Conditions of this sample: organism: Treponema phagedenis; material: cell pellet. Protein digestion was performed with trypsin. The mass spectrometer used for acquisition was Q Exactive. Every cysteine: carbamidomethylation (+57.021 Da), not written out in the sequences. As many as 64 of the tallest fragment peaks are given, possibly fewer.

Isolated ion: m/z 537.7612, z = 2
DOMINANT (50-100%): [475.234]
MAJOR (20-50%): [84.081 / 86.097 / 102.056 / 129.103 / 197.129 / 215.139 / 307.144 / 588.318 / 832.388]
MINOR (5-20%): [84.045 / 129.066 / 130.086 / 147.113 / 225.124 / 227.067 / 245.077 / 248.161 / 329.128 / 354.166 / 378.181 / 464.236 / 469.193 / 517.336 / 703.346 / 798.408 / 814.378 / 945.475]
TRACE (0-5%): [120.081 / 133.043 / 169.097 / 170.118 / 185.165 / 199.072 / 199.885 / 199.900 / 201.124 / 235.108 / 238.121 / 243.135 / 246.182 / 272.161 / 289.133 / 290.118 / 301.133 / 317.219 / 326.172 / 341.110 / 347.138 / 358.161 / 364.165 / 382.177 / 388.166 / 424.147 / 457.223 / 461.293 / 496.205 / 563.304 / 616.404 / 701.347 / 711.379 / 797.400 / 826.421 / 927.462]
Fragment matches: y4 at 475.23, a2 at 215.14, imm. K-NH3 at 84.08, y2 at 307.14, y1-H2O at 129.10, imm. L/I at 86.10, y5 at 588.32, y7 at 832.39, a1 at 102.06, int. ED at 245.08, int. PAC at 329.13, y6 at 703.35, b2-H2O at 225.12, y1 at 147.11, y3 at 378.18, int. ED-H2O at 227.07, imm. E-H2O at 84.05, b3-H2O at 354.17, y7-H2O at 814.38, y8 at 945.48, y1-NH3 at 130.09, b4-H2O at 469.19, y8-H2O²⁺ at 464.24, int. PA at 169.10, y2-H2O at 289.13, y4-H2O at 457.22, y4²⁺ at 238.12, b2 at 243.14, imm. C(cam) at 133.04, int. IED at 358.16, y2-NH3 at 290.12, int. DLP at 326.17, y8-H2O at 927.46
Likeliest peptide: EIEDLPACK
Estimated probability: 99%
Other contenders: none
PTMs: only the fixed ones
Chemical formula: C45H75N11O17S
Theoretical neutral mass: 1073.5063 Da
Error: +1.4 ppm
Share of listed intensity explained: 80%
Bonds covered: 8 of 8
Precursor neutral mass: 1073.508 Da